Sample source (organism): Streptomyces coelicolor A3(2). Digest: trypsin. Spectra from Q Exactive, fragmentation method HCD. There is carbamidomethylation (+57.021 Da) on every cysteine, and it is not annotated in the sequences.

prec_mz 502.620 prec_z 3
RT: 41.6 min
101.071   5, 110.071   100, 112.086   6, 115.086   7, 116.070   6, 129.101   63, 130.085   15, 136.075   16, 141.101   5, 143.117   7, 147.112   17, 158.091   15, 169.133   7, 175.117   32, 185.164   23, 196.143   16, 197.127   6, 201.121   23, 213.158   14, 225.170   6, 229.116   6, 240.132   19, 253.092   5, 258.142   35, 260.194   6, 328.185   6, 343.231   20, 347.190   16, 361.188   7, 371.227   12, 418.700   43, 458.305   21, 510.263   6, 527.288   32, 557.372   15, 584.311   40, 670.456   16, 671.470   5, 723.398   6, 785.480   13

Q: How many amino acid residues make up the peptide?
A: The peptide has 14 residues.

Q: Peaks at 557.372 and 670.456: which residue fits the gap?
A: Taking the difference yields 113.084, in agreement with leucine or isoleucine (L/I), residue mass 113.084.

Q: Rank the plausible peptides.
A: RLAADGHDLVLVAR, almost certain, 99%

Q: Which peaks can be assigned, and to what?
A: 175.117 is y1 | 458.305 is y4 | 557.372 is y5 | 670.456 is y6 | 785.480 is y7 | 527.288 is b5 | 584.311 is b6 | 361.188 is b7(2+) | 418.700 is b8(2+) | 158.091 is y1-NH3 | 510.263 is b5-NH3 | 185.164 is LV-CO internal | 201.121 is DL-CO internal | 213.158 is LV internal | 229.116 is DL internal | 253.092 is HD internal | 328.185 is DLV internal | 110.071 is immonium H | 112.086 is immonium R-NH3